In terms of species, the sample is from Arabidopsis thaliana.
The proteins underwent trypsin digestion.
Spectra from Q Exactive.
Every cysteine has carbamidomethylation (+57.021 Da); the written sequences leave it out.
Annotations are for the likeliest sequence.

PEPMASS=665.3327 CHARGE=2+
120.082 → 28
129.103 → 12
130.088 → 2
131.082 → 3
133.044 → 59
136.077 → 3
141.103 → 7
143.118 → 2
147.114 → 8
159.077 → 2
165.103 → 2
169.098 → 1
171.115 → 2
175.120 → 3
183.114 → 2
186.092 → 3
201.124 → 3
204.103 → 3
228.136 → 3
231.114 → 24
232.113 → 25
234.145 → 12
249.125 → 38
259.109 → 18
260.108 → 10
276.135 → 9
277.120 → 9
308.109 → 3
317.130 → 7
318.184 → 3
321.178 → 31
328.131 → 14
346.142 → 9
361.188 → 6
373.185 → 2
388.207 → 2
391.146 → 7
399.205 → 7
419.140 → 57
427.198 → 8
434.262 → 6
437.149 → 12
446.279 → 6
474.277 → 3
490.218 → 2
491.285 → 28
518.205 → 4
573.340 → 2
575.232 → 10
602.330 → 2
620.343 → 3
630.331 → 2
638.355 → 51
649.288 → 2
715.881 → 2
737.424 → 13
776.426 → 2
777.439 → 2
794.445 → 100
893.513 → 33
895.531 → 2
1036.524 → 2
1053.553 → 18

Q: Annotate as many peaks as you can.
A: imm(F) = 120.082; y1-H2O = 129.103; y1-NH3 = 130.088; imm(C(cam)) = 133.044; internal-GL-CO = 143.118; y1 = 147.114; internal-GL = 171.115; internal-LS-H2O = 183.114; internal-LS = 201.124; internal-CV-CO = 232.113; y2 = 234.145; a2 = 249.125; b2-H2O = 259.109; internal-CV = 260.108; b2 = 277.120; internal-FC = 308.109; internal-CVG = 317.130; internal-FGL = 318.184; y3 = 321.178; internal-GVFG = 361.188; b3-H2O = 419.140; y4 = 434.262; b3 = 437.149; y5 = 491.285; b4-H2O = 518.205; b5-H2O = 575.232; y6-H2O = 620.343; y6 = 638.355; y7 = 737.424; y8-H2O = 776.426; y8 = 794.445; y9 = 893.513; y10-NH3 = 1036.524; y10 = 1053.553

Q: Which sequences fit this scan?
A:
  EFCVGVFGLSSK - confident

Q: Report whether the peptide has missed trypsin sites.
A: The peptide contains none.

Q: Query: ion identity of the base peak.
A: You are looking at y8 at m/z 794.445, which corresponds to the last 8 residues (GVFGLSSK), charge 1+.